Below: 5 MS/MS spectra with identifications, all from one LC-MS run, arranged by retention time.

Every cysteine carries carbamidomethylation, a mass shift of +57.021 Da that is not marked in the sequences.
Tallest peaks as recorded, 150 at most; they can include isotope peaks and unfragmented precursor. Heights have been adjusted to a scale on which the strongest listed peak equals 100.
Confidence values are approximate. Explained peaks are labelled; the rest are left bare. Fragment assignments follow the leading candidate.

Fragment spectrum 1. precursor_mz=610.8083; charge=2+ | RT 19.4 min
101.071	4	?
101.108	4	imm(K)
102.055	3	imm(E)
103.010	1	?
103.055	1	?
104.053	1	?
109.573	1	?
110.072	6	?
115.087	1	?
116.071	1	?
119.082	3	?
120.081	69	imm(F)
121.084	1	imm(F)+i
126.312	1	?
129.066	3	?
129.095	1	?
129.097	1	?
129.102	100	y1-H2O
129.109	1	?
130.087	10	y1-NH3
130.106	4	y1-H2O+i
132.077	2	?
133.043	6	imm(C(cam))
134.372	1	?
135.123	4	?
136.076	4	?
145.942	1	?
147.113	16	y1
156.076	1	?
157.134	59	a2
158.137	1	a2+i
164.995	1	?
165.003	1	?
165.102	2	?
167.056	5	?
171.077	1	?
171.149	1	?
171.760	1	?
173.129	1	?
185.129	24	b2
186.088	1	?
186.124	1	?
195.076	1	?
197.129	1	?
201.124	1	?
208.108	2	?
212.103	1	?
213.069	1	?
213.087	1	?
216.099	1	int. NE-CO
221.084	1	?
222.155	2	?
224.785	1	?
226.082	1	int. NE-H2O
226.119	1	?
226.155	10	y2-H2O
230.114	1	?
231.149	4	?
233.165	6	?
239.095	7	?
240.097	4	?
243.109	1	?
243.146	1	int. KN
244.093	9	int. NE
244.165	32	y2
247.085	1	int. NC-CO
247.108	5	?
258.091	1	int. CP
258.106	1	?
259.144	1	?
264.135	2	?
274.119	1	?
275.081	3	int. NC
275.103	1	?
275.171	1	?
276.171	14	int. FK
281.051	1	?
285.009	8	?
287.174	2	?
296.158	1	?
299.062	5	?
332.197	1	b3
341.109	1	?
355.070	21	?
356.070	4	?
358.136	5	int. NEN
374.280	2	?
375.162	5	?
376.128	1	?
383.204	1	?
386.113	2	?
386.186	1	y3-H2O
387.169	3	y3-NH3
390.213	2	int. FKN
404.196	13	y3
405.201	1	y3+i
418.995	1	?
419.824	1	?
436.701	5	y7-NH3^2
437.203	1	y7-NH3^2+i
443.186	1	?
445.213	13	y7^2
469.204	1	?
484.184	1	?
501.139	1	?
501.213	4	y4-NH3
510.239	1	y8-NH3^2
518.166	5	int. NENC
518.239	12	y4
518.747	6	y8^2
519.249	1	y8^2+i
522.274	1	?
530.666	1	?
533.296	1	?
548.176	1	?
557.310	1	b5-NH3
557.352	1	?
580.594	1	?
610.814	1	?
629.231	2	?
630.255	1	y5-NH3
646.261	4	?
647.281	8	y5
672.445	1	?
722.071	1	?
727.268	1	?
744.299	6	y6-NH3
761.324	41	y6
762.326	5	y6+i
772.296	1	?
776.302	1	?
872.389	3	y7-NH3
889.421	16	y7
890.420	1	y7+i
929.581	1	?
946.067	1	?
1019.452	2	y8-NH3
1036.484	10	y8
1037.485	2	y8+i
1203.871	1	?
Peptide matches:
#1 ALFKNENCPK [0.99]

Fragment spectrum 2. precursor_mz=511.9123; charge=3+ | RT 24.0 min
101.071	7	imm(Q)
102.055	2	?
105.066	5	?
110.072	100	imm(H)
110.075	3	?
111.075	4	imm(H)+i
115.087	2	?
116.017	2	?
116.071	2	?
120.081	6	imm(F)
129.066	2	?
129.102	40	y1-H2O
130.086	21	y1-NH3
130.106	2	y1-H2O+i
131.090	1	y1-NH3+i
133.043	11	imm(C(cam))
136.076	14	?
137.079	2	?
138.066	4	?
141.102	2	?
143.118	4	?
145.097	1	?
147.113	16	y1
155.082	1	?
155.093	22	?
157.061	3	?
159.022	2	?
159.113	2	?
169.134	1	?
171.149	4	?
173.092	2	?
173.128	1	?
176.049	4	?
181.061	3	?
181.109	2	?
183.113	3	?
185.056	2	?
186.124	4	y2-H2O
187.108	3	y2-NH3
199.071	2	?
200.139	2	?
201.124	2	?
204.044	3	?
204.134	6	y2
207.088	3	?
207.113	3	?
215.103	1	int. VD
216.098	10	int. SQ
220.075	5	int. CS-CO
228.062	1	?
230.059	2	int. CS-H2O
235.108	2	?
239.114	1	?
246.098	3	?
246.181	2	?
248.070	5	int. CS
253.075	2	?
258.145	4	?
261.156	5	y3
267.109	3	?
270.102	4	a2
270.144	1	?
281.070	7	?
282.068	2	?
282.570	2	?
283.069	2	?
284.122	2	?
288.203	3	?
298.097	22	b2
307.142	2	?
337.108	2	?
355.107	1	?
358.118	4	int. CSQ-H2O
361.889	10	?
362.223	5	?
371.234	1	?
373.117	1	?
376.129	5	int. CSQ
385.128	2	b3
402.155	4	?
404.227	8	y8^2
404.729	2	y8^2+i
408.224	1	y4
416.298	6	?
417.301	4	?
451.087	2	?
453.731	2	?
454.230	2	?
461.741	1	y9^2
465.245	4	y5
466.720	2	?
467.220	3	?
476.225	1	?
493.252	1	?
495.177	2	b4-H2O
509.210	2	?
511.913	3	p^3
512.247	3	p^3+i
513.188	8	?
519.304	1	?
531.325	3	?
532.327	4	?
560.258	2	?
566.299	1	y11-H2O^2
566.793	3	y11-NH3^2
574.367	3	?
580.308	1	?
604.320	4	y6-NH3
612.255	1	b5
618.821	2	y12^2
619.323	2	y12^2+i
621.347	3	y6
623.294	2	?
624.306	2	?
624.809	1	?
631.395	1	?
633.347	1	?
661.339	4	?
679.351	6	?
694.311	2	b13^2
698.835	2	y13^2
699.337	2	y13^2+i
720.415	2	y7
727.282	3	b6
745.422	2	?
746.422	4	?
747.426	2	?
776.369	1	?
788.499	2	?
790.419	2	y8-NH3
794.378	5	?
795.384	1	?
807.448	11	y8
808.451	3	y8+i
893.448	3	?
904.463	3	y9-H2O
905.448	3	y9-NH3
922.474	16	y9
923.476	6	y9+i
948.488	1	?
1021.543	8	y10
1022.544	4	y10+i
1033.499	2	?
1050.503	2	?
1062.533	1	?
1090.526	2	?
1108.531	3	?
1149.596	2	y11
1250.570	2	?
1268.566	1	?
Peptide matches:
#1 HCSQVDSVRGFGGK [0.99]

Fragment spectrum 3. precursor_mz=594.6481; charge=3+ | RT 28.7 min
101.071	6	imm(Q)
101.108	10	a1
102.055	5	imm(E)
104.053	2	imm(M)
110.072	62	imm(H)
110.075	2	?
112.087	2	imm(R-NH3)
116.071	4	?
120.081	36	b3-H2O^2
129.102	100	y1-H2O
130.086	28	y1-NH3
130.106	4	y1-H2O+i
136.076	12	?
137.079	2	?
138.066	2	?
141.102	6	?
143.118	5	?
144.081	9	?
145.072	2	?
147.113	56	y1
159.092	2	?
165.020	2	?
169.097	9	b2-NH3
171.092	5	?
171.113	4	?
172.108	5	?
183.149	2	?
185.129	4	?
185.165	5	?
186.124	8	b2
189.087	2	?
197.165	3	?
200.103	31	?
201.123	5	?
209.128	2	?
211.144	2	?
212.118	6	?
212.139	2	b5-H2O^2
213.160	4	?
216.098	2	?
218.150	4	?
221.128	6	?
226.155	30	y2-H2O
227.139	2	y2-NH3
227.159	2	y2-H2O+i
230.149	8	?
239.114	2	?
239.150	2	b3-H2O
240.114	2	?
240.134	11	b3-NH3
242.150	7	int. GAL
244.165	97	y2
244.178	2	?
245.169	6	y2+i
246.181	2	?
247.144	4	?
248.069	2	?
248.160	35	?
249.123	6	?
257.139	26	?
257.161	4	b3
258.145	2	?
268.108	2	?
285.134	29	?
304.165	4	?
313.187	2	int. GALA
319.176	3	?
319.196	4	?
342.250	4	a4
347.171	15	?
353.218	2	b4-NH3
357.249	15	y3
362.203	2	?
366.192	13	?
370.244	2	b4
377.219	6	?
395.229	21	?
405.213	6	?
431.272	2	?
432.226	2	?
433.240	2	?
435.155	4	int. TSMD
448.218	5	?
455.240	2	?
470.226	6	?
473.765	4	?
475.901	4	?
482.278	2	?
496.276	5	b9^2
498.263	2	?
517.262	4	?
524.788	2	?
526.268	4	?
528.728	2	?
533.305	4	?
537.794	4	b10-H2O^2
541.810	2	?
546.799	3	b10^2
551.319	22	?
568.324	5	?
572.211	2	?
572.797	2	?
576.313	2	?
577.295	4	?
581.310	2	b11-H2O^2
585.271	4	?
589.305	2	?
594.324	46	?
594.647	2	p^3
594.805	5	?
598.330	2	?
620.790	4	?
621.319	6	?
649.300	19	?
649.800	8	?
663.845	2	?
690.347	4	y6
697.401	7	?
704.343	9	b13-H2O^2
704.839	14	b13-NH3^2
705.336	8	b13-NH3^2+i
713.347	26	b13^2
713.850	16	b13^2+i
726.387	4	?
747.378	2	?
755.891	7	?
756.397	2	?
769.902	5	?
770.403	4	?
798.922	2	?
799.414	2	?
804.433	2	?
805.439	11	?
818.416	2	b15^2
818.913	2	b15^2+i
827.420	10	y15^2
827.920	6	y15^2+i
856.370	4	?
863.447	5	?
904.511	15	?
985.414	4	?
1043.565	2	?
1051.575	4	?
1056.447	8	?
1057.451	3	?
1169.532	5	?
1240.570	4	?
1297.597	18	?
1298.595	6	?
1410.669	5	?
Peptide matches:
#1 KGALAERQHTSMDLPK [0.99]
Probable second peptide in the scan: HFVALSTNTAK (2+, m/z 594.82): 218.150 y2, 285.134 b2, 319.196 y3, 433.240 y4, 455.240 b4, 568.324 b5, 621.319 y6, 805.439 y8, 904.511 y9, 1051.575 y10

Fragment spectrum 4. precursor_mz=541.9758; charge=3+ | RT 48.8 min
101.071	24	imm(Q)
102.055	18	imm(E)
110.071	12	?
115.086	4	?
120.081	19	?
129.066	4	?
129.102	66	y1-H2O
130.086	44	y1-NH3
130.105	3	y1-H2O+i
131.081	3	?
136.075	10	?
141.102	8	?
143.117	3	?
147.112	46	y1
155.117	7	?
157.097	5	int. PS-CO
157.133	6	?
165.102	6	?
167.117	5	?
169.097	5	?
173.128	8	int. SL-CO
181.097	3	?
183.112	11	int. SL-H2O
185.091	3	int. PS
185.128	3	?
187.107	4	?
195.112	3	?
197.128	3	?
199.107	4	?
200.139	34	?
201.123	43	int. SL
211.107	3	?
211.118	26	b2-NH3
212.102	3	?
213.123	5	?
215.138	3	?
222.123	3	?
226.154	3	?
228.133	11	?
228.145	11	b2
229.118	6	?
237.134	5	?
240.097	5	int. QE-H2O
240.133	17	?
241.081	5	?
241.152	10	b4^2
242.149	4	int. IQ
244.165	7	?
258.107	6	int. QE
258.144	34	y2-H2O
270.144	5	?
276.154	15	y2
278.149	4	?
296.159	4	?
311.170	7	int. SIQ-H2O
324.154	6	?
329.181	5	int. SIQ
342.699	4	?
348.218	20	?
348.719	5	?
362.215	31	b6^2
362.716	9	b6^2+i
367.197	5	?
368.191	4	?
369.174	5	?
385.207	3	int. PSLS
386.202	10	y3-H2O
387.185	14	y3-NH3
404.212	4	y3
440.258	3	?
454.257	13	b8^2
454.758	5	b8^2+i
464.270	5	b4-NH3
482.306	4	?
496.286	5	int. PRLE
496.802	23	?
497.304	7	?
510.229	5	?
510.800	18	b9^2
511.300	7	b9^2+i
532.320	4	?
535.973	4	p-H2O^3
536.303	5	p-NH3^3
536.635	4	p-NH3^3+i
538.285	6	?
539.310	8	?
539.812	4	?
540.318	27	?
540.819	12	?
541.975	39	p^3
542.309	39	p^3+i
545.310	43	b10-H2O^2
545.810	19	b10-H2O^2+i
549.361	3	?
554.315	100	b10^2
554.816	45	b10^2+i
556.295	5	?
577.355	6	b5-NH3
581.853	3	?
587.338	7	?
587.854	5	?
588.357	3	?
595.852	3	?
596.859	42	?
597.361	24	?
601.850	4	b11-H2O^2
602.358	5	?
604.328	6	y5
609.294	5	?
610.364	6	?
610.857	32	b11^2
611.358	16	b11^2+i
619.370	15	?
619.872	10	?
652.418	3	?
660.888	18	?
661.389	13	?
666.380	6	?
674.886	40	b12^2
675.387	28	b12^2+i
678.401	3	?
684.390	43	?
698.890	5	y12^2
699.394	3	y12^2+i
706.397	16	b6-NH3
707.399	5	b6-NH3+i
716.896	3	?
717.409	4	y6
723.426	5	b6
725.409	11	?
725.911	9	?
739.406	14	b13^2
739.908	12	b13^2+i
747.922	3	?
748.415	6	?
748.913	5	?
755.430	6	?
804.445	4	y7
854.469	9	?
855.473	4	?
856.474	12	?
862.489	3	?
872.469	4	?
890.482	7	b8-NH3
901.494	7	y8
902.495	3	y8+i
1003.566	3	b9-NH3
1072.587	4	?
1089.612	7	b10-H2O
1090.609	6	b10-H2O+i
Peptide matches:
#1 ARPRLEPSLSIQEK [0.99]

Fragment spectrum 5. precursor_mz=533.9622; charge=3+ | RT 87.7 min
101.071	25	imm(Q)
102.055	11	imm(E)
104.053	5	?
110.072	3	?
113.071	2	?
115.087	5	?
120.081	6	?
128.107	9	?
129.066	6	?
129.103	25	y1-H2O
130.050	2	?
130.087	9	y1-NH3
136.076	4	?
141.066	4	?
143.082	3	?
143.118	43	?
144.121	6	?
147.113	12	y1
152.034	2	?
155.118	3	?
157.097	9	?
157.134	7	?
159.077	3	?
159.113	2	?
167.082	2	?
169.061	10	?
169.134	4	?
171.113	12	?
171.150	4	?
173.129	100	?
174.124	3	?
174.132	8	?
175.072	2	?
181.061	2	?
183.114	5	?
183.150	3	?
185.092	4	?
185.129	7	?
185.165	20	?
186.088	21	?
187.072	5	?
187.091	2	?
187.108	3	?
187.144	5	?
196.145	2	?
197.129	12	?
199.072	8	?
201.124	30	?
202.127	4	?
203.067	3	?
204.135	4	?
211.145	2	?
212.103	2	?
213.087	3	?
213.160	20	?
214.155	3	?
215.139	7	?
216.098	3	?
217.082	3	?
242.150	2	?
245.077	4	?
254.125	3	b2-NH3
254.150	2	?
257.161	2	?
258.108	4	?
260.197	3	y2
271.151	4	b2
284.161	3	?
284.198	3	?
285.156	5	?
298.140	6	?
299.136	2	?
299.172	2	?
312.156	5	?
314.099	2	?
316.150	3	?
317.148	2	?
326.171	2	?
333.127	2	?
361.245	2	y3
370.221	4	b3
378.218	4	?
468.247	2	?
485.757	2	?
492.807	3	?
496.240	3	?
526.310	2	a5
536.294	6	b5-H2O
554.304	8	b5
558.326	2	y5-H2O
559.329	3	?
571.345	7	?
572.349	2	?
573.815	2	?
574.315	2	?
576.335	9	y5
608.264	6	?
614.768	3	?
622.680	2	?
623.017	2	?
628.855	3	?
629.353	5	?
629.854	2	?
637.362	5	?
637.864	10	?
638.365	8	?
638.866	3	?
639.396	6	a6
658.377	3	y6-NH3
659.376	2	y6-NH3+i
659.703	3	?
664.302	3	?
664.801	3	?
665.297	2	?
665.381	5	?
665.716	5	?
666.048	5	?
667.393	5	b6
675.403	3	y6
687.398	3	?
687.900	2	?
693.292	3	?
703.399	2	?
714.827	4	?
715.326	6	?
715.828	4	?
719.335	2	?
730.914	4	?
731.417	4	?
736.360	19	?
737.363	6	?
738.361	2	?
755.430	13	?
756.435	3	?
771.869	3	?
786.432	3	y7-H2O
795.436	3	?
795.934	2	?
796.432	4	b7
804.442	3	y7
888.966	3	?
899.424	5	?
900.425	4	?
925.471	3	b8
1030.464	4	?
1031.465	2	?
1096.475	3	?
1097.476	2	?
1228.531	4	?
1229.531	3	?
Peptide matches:
#1 NRVPSLEEVSQTLK [0.90]

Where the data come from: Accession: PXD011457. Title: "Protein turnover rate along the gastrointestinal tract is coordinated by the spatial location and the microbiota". Sample: Mus musculus. The sample: fraction: SAX fraction pH 11. Proteins were subjected to digestion with trypsin. The fragments were produced by HCD.